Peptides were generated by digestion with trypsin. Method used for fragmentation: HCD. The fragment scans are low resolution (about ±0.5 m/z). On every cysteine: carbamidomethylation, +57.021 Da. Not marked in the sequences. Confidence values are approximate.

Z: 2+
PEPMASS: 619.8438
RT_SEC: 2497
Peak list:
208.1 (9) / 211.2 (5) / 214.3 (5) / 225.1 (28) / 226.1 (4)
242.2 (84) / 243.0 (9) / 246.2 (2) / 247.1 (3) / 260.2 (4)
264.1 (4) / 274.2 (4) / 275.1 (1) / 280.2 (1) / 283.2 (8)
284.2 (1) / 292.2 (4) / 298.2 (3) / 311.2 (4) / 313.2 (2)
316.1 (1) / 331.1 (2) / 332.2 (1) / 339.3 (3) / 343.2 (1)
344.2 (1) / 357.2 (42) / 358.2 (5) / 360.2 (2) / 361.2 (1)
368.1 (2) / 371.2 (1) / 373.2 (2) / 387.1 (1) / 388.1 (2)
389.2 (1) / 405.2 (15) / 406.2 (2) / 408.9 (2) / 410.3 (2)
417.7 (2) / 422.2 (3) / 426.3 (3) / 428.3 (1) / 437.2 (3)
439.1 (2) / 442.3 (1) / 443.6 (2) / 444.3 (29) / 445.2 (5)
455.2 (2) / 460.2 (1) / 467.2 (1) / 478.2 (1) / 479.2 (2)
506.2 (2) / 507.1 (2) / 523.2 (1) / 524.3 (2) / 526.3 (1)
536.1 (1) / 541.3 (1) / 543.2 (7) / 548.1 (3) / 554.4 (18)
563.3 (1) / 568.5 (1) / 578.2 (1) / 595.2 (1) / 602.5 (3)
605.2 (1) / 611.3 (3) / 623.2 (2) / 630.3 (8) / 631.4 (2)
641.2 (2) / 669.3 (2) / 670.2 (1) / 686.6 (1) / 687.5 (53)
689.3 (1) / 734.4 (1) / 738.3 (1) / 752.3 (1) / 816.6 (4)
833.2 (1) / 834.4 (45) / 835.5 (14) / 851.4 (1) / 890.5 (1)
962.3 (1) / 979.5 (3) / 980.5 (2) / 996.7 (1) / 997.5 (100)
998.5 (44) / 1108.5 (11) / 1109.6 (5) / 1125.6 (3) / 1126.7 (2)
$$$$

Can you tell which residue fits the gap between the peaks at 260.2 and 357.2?
Observed difference: 97.0. Matching residue: proline (P). Residue mass: 97.1.

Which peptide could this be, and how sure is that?
LQYFGSVSPIK
How sure: 99%
Also possible: -

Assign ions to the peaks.
y2 at 260.2; y3 at 357.2; y4 at 444.3; y5 at 543.2; y6 at 630.3; y7 at 687.5; y8 at 834.4; y9 at 997.5; y10 at 1125.6; b2 at 242.2; b3 at 405.2; y3-H2O at 339.3; y4-H2O at 426.3; y8-H2O at 816.6; y10-NH3 at 1108.5; y10-H2O(2+) at 554.4; b2-NH3 at 225.1; b3-NH3 at 388.1; a2 at 214.3; a4 at 524.3; y3 iso1 at 358.2; b3 iso1 at 406.2; y4 iso1 at 445.2; y6 iso1 at 631.4; y8 iso1 at 835.5; y9 iso1 at 998.5; y10-NH3 iso1 at 1109.6; y10 iso1 at 1126.7

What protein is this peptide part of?
GTP cyclohydrolase FolE2 (folE2, P94398), residues 14 to 24.